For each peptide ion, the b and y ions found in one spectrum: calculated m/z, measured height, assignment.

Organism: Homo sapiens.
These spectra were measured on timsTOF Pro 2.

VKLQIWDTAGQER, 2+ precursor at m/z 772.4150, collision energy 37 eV
432.22 = 17.7 y3
469.31 = 38.7 b4
489.24 = 85.5 y4
560.28 = 16.1 y5
582.40 = 41.9 b5
661.33 = 100.0 y6
768.48 = 41.9 b6
776.35 = 16.1 y7
883.50 = 19.4 b7
962.43 = 43.6 y8
1075.52 = 16.1 y9
1203.58 = 17.7 y10
1316.66 = 41.9 y11

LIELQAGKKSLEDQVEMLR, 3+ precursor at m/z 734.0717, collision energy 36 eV
227.18 = 45.9 b2
356.22 = 33.8 b3
419.24 = 43.2 y3
469.30 = 71.6 b4
674.35 = 16.2 y11++
725.42 = 29.7 b7
766.91 = 55.4 y13++
775.41 = 50.0 y6
777.43 = 56.7 b14++
802.43 = 100.0 y14++
866.46 = 64.8 y15++
890.44 = 56.7 y7
987.52 = 40.6 y17++
1019.48 = 13.5 y8
1044.06 = 29.7 y18++
1347.69 = 72.9 y11

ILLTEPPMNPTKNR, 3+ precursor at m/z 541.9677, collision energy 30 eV
227.18 = 7.5 b2
289.16 = 34.3 y2
417.26 = 15.7 y3
441.31 = 20.2 b4
479.25 = 36.6 y8++
527.78 = 100.0 y9++
592.30 = 38.8 y10++
615.36 = 16.4 y5
667.40 = 7.5 b6
699.36 = 17.2 y12++
729.40 = 23.9 y6
755.91 = 34.3 y13++
860.44 = 23.1 y7
957.49 = 7.5 y8
1054.55 = 29.1 y9
1183.59 = 10.4 y10
1284.64 = 7.5 y11

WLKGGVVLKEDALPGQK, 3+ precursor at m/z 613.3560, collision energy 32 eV
243.15 = 100.0 b4++
429.25 = 45.8 y4
493.27 = 54.2 y9++
542.33 = 24.5 y5
549.81 = 39.4 y10++
599.35 = 24.5 y11++
613.35 = 47.9 b11++
641.38 = 22.3 b6
677.39 = 43.6 y13++
705.41 = 26.6 b13++
769.95 = 46.8 y15++
826.49 = 41.5 y16++
857.44 = 10.6 y8
985.53 = 11.7 y9
1098.62 = 30.9 y10
1110.67 = 36.2 b10
1410.80 = 24.5 y14

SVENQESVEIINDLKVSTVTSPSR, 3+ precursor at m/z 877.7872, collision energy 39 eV
316.15 = 91.2 b3
430.19 = 83.8 b4
446.24 = 14.7 y4
547.28 = 60.3 y5
558.25 = 58.8 b5
645.36 = 14.7 y12++
646.35 = 30.9 y6
687.29 = 17.7 b6
758.92 = 36.8 y14++
834.43 = 14.7 y8
879.98 = 50.0 y16++
929.52 = 38.2 y17++
933.50 = 100.0 y9
973.03 = 70.6 y18++
1037.55 = 88.2 y19++
1101.58 = 32.3 y20++
1158.61 = 35.3 y21++
1223.13 = 17.7 y22++
1403.75 = 98.5 y13

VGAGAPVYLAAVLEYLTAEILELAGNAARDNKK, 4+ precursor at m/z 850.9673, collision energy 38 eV
228.13 = 12.8 b3
285.16 = 30.8 b4
356.19 = 34.6 b5
487.26 = 12.8 y9++
552.31 = 29.5 b7
579.32 = 100.0 y11++
643.84 = 62.8 y12++
700.39 = 71.8 y13++
715.38 = 26.9 b8
821.45 = 52.6 y15++
828.46 = 61.5 b9
856.97 = 70.5 y16++
899.50 = 98.7 b10
907.49 = 25.6 y17++
916.50 = 55.1 y8
964.03 = 68.0 y18++
970.54 = 26.9 b11
1045.57 = 47.4 y19++
1069.60 = 25.6 b12
1110.09 = 53.9 y20++
1157.64 = 14.1 y11
1166.63 = 43.6 y21++
1182.69 = 43.6 b13
1216.16 = 56.4 y22++
1287.20 = 12.8 y24++
1311.73 = 59.0 b14
1343.74 = 34.6 y25++

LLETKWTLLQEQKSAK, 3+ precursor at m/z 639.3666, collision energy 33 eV
305.18 = 43.6 y3
522.81 = 18.2 y9++
561.34 = 40.0 y5
585.36 = 41.8 b5
666.37 = 38.2 y11++
690.38 = 21.8 y6
730.42 = 38.2 y12++
771.44 = 72.7 b6
780.94 = 89.1 y13++
818.44 = 76.4 y7
845.46 = 41.8 y14++
872.49 = 100.0 b7
902.00 = 96.4 y15++
931.52 = 18.2 y8
1044.60 = 43.6 y9
1098.66 = 18.2 b9
1145.65 = 36.4 y10
1226.71 = 21.8 b10

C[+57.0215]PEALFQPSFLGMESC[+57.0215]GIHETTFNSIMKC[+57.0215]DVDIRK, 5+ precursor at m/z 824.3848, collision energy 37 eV
303.21 = 17.4 y2
387.13 = 13.5 b3
416.30 = 77.8 y3
453.23 = 11.7 y7++
458.17 = 40.0 b4
517.28 = 28.7 y8++
571.25 = 100.0 b5
582.80 = 22.6 y9++
630.39 = 21.7 y5
682.85 = 29.1 y11++
718.32 = 23.5 b6
739.88 = 22.2 y12++
745.42 = 17.8 y6
813.41 = 9.6 y13++
846.38 = 54.3 b7
905.45 = 8.7 y7
914.46 = 23.9 y15++
943.43 = 24.4 b8
978.98 = 36.5 y16++
1030.47 = 48.3 b9
1033.55 = 22.6 y8
1047.51 = 18.3 y17++
1081.48 = 14.8 b19++
1132.56 = 26.1 y19++
1177.53 = 10.9 b10
1256.09 = 10.4 y21++
1277.67 = 4.3 y10
1320.61 = 15.6 y22++
1347.64 = 10.0 b12
1414.65 = 21.3 y24++
1478.68 = 5.2 b13

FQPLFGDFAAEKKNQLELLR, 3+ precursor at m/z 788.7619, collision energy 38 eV
276.13 = 56.2 b2
401.29 = 10.4 y3
486.27 = 57.3 b4
530.33 = 11.5 y4
571.36 = 10.4 y9++
633.34 = 21.9 b5
635.88 = 28.1 y10++
643.41 = 53.1 y5
706.91 = 27.1 y12++
740.39 = 10.4 b13++
771.47 = 25.0 y6
780.45 = 57.3 y13++
837.96 = 25.0 y14++
866.47 = 30.2 y15++
885.52 = 39.6 y7
940.01 = 12.5 y16++
996.55 = 64.6 y17++
1013.61 = 44.8 y8
1045.08 = 100.0 y18++
1341.78 = 20.8 y11